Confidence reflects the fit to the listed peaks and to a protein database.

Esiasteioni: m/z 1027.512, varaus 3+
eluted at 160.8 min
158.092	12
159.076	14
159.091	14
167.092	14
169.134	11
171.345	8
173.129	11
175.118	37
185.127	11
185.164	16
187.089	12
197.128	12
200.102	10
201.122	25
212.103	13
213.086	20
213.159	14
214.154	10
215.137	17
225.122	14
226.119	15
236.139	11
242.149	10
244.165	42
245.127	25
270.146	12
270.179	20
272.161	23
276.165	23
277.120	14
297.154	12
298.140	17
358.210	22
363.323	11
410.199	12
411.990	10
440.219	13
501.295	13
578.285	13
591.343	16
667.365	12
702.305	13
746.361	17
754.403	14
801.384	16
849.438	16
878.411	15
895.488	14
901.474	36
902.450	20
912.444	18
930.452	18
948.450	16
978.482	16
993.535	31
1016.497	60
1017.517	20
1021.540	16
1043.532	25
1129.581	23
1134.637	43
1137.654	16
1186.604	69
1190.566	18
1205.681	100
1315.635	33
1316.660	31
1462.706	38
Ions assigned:
158.092: y1-NH3
159.076: b1
175.118: y1
244.165: a2
272.161: b2
276.165: y2
591.343: y5
746.361: b7
754.403: y6
901.474: y7
930.452: b9-H2O
948.450: b9
1016.497: y8
1043.532: b10-H2O
1129.581: y9
1186.604: y10
1190.566: b11
1315.635: y11
1462.706: y12
Possible sequences:
- [+57.0215]-TLSSTAQTTIEIDSLFEGIDFYTTITR - 0.30
Observed mass: 3079.514 Da

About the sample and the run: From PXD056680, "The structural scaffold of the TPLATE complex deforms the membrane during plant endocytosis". The analysed material came from Arabidopsis thaliana. Digestion: trypsin.